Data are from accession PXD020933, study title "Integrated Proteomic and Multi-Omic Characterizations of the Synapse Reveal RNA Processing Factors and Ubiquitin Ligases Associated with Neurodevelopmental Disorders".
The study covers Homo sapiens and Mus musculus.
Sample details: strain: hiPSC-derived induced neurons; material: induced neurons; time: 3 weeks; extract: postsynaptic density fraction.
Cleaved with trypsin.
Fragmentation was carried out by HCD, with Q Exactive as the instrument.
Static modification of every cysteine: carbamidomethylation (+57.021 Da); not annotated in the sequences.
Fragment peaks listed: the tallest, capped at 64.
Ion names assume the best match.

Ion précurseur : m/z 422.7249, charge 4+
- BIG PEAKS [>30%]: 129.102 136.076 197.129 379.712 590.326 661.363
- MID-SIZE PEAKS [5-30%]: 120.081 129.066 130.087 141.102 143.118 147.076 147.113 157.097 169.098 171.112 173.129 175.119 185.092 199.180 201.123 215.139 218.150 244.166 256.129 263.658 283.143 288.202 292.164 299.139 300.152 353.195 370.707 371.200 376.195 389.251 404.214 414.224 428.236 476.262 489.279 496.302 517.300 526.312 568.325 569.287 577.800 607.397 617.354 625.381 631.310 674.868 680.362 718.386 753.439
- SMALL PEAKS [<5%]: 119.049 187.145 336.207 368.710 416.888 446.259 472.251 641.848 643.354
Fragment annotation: imm Y (136.076), y1 (175.119), a2 (215.139), y4^2 (263.658), y2 (288.202), y6-NH3^2 (368.710), y3 (389.251), y11^3 (428.236), y4 (526.312), y10-NH3^2 (569.287), y10^2 (577.800), y5 (625.381), b5-H2O (631.310), y11^2 (641.848), y6 (753.439)
Rank 1: EIYKDANTQVHTLR - 99%
Modified residues: none
Calculated monoisotopic mass: 1686.8689 Da
Cleavages seen: 8 of 13
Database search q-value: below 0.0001
Neutral mass: 1686.870 Da